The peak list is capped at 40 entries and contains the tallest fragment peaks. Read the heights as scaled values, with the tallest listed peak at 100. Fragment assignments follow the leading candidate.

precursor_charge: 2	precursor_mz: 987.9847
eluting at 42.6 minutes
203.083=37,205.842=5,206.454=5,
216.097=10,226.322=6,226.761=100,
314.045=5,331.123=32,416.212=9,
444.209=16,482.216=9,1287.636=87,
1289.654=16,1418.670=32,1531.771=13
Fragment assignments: 1287.64 -> y10, 1418.67 -> y11 +M, 1531.77 -> y12 +L, 216.10 -> b2 +SQ, 331.12 -> b3 +D, 444.21 -> b4 +I, 416.21 -> a4
Possible identities: {"SQDILMPLWTSYTTYR": "90%"}
Precursor error: -0.4 ppm; Intensity explained: 52%; Observed mass: 1973.955 Da; Residues the ladder does not order: S1-Q2, P7-R16

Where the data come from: Recorded for this sample: material: venom (pooled per species); extract: in-solution tryptic digest (FASP); setting: wild-caught, Amazon rainforest. The peptides come from proteins digested with trypsin. Measurements were performed with Orbitrap Exploris 480 as the instrument.